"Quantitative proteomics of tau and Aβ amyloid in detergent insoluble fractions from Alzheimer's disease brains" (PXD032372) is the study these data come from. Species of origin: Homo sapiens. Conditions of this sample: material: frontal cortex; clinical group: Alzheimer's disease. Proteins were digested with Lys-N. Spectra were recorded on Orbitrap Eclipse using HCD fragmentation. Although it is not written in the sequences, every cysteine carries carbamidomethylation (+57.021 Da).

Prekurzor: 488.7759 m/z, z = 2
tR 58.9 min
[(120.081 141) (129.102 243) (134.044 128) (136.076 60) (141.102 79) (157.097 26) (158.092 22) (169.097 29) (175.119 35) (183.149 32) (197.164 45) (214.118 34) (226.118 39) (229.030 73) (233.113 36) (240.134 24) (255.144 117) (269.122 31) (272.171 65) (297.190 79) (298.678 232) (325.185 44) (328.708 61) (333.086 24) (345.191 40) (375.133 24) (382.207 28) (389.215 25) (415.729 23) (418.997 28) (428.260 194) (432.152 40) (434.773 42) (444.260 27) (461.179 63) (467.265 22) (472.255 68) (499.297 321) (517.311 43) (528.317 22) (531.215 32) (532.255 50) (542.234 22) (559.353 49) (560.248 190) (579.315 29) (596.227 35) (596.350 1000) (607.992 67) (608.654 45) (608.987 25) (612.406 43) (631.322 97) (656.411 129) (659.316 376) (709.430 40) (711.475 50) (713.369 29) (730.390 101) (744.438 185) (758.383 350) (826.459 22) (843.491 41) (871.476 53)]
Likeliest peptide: KQLFLGGVD
Chance of being right: 55%
Also possible: KQIFLGGVD, 35%
Assigned peaks (top candidate): 120.081 -> immonium F, 134.044 -> y1, 233.113 -> y2, 240.134 -> b2-17, 499.297 -> b4-18, 517.311 -> b4, 744.438 -> b7
Probably mixed in: KGCDVVVIPAGVPR, 3+, precursor 489.61. Ions: 175.119 -> y1, 272.171 -> y2, 428.260 -> y4, 461.179 -> b4, 560.248 -> b5, 596.350 -> y6, 659.316 -> b6, 709.430 -> y7, 758.383 -> b7, 871.476 -> b8